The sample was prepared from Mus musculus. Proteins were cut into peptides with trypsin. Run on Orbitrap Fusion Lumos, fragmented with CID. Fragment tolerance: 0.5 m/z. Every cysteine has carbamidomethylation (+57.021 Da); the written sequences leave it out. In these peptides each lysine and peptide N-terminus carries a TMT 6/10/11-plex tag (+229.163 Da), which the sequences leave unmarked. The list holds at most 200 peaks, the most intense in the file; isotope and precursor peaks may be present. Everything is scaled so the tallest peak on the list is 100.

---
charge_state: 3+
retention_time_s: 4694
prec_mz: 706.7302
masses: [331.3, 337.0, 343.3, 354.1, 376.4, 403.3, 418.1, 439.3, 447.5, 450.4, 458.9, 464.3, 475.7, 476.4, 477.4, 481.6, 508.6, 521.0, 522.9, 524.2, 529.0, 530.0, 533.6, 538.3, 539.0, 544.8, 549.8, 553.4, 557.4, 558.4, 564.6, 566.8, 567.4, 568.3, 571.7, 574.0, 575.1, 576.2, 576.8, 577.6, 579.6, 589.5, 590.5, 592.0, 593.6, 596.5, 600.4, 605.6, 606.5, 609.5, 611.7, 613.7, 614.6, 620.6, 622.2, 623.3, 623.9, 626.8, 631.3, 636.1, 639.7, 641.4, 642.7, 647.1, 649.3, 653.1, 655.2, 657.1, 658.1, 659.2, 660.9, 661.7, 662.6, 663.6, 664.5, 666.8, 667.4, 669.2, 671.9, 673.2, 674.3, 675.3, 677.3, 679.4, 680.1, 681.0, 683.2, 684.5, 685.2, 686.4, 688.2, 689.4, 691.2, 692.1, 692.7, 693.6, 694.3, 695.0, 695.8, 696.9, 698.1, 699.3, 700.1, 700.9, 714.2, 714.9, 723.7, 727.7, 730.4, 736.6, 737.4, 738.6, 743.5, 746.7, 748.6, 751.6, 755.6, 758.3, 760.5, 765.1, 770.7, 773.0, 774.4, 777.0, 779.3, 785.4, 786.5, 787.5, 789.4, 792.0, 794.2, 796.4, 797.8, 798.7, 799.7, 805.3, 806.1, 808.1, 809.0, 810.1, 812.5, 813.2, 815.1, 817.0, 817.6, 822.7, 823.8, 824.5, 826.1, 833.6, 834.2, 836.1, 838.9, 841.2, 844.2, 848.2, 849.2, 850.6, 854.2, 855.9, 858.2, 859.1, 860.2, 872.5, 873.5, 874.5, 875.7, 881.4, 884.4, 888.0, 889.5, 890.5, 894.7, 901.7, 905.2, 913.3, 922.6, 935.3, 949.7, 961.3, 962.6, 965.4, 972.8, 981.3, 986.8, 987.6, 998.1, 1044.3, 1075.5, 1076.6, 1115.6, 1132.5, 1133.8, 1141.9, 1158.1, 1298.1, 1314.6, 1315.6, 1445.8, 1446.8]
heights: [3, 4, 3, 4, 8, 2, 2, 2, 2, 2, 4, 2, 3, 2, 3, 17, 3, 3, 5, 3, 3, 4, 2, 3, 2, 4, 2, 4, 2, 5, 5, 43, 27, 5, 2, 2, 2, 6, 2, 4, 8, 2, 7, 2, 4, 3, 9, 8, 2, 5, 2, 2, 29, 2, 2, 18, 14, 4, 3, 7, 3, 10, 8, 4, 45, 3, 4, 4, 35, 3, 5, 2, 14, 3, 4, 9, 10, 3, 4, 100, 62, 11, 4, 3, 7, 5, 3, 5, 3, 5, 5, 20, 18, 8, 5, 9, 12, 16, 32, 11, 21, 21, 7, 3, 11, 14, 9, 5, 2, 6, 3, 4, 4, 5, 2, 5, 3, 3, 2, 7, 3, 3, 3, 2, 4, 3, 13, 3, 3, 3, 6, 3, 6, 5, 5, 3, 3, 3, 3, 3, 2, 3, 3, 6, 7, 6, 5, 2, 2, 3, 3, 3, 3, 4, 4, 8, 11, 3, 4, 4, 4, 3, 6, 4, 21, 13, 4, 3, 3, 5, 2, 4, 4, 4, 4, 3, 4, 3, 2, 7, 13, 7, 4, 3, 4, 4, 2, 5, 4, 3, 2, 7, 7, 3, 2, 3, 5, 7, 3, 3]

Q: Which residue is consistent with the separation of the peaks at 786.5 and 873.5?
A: The step is 87.0; serine (S) has residue mass 87.0 and matches it.

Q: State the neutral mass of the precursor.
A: The expression (m/z − 1.00728) × 3 evaluates to 2117.169 Da.

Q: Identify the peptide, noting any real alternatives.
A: LVYENINGLSIPSASGVR - 0.99

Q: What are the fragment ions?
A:
- 673.2: y7+
- 566.8: b8++
- 658.1: b10-H2O++
- 614.6: b9-H2O++
- 873.5: y9+
- 623.3: b9++
- 481.6: b6++
- 786.5: y8+
- 874.5: y9+ isotope
- 666.8: b10++
- 723.7: b11++
- 605.6: b3+
- 787.5: y8+ isotope
- 343.3: b1+
- 331.3: y3+
- 1446.8: b11+ isotope
- 1445.8: b11+
- 606.5: b3+ isotope

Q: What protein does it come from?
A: Fibroblast growth factor receptor substrate 2 (Frs2, Q8C180), residues 304 to 321.